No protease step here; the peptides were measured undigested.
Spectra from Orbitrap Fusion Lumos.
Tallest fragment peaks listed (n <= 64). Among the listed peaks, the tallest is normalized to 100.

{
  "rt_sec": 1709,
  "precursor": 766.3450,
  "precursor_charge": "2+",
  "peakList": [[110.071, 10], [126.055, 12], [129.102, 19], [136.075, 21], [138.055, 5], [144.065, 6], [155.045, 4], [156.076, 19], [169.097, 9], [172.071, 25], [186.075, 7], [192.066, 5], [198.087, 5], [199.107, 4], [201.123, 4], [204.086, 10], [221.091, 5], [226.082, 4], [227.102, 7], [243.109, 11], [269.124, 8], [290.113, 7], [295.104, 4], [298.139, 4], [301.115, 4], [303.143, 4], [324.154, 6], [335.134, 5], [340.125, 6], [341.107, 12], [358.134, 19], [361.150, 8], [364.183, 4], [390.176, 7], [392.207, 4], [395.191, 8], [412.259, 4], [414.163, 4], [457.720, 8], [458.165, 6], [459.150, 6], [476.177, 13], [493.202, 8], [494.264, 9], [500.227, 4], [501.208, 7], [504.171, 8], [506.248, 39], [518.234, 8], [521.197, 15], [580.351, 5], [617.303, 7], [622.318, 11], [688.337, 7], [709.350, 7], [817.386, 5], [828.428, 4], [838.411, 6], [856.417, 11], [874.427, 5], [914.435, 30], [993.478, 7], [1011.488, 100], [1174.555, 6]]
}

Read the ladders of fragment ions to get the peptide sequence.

The precursor appears at m/z 766.3450 with charge 2+; its neutral mass is 1530.675 Da.

y ions: C-terminus first, starting mass water plus a proton (19.018):
y1 156.076: +137.058 = H
y2 303.143: +147.067 = F
y3 390.176: +87.033 = S
y4 518.234: +128.058 = Q
y5 617.303: +99.069 = V
y6 688.337: +71.034 = A
y7 817.386: +129.049 = E
y8 914.435: +97.049 = P
y9 1011.488: +97.053 = P
y10 1174.555: +163.067 = Y
From the last y ion to the whole peptide (MH+): 357.13 = a gap (residues unknown)

The b-ion series, read from the N-terminus, with a start of 1.007 (one proton):
b2 172.071: +171.064 = possibly G + N
b3 243.109: +71.038 = A
b4 358.134: +115.025 = D
b5 521.197: +163.063 = Y

Result: <gap 171.064>ADYPPEAVQSFH, incomplete where a mass is shown.

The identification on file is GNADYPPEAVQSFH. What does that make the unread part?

Gap 171.064 -> GN (171.064)
The peptide's calculated mass is 1530.674 Da.

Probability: 99%
Peak annotations: 156.076 (y1), 303.143 (y2), 390.176 (y3), 518.234 (y4), 617.303 (y5), 688.337 (y6), 817.386 (y7), 914.435 (y8), 457.720 (y8^2+), 1011.488 (y9), 506.248 (y9^2+), 1174.555 (y10), 172.071 (b2), 243.109 (b3), 358.134 (b4), 521.197 (b5), 500.227 (y4-H2O), 501.208 (y4-NH3), 993.478 (y9-H2O), 155.045 (b2-NH3), 226.082 (b3-NH3), 340.125 (b4-H2O), 341.107 (b4-NH3), 504.171 (b5-NH3), 493.202 (a5), 199.107 (internal PE-CO), 227.102 (internal PE), 298.139 (internal PEA), 301.115 (internal NAD), 324.154 (internal PPE), 395.191 (internal PPEA), 622.318 (internal PPEAVQ), 110.071 (immonium H), 136.075 (immonium Y)